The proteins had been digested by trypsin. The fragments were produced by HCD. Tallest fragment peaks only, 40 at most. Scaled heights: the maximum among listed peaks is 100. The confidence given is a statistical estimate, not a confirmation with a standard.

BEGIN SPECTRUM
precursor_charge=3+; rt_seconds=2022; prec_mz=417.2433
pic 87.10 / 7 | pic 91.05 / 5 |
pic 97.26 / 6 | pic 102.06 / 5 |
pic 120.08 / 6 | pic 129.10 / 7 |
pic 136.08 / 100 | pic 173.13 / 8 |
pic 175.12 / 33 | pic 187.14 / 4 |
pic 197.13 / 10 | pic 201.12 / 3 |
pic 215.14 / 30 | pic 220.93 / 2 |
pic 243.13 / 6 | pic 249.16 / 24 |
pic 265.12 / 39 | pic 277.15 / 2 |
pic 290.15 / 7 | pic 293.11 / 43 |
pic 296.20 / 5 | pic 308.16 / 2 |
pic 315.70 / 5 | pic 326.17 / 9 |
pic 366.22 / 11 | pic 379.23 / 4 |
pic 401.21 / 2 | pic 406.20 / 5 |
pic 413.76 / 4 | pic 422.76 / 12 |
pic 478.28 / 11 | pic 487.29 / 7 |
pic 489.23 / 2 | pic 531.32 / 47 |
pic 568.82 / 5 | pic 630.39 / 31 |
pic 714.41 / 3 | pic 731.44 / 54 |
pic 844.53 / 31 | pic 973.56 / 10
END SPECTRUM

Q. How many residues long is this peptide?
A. 10 residues long.

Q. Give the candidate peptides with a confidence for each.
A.
1. IYELTVLKDR (confidence 99%)

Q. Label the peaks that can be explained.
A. 102.06: immonium E, 136.08: immonium Y, 173.13: TV-CO internal, 175.12: y1, 187.14: LT-CO internal, 197.13: LT-H2O internal, 201.12: TV internal, 215.14: LT internal, 243.13: EL internal, 249.16: a2, 265.12: YE-CO internal, 277.15: b2, 290.15: y2, 293.11: YE internal, 315.70: y5 2+, 366.22: y6 2+, 401.21: y3-NH3, 406.20: b3, 413.76: y7-H2O 2+, 422.76: y7 2+, 478.28: y8-H2O 2+, 487.29: y8 2+, 531.32: y4, 568.82: y9 2+, 630.39: y5, 714.41: y6-NH3, 731.44: y6, 844.53: y7, 973.56: y8

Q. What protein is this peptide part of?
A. CUGBP Elav-like family member 4 (CELF4, Q9BZC1), residues 80 to 89; it is shared, with other genes numbering 1.